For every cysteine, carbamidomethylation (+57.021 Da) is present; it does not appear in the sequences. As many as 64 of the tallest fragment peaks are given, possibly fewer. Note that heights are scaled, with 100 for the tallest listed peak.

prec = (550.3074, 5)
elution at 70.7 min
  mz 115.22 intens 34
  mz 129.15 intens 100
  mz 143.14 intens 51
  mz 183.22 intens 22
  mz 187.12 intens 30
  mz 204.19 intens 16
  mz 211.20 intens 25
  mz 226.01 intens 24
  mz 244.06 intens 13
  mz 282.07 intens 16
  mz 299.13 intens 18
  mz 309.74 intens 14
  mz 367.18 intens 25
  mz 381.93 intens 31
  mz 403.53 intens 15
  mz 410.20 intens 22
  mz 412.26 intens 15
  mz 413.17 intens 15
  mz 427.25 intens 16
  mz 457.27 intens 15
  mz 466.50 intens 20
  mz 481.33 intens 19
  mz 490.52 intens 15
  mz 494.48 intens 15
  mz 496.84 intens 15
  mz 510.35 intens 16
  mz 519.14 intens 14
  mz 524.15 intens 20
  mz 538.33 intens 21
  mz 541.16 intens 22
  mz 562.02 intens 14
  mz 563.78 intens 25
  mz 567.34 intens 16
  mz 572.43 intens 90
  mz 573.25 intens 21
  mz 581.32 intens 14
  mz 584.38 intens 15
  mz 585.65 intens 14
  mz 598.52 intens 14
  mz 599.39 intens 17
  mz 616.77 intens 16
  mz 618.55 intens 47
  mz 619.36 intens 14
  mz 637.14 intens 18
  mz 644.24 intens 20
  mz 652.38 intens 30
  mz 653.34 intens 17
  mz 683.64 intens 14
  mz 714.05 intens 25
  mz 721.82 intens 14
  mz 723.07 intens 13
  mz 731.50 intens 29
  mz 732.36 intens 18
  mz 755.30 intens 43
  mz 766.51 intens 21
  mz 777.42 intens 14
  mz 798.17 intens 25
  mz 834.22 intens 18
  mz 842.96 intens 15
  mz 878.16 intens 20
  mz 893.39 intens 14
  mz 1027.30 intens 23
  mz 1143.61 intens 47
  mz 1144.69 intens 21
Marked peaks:
204.19 y2 +GK
367.18 y3 +Y
481.33 y4 +N
618.55 y5 +H
309.74 y5++
731.50 y6 +L
466.50 y8++ +EA
1143.61 y10 +PD
572.43 y10++
714.05 y13++ +LGI
878.16 y16++ +AEK
1027.30 y19++ +AQV
755.30 y21+++ +PI
798.17 y22+++ +K
143.14 b2 +AA
766.51 b8
129.15 y1-H2O
187.12 y2-NH3
652.38 b13-H2O++
115.22 a2
619.36 y5 13C
732.36 y6 13C
1144.69 y10 13C
Best candidate: AATLKPIAQVAEKLGIPDEALHNYGK
How sure: very strong
PTMs: none | Error: -0.4 ppm | Intensity explained: 52% | Cleavages seen: 14 of 25 | Protein's organism: Methylorubrum extorquens

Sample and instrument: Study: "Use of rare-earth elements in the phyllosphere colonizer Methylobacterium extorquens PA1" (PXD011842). The sample was obtained from Methylorubrum extorquens PA1. Sample details: strain: PA1; material: bacterial cells. Protease: trypsin. Instrument: Orbitrap Fusion, HCD. MS2 resolution: low (0.5 m/z tolerance).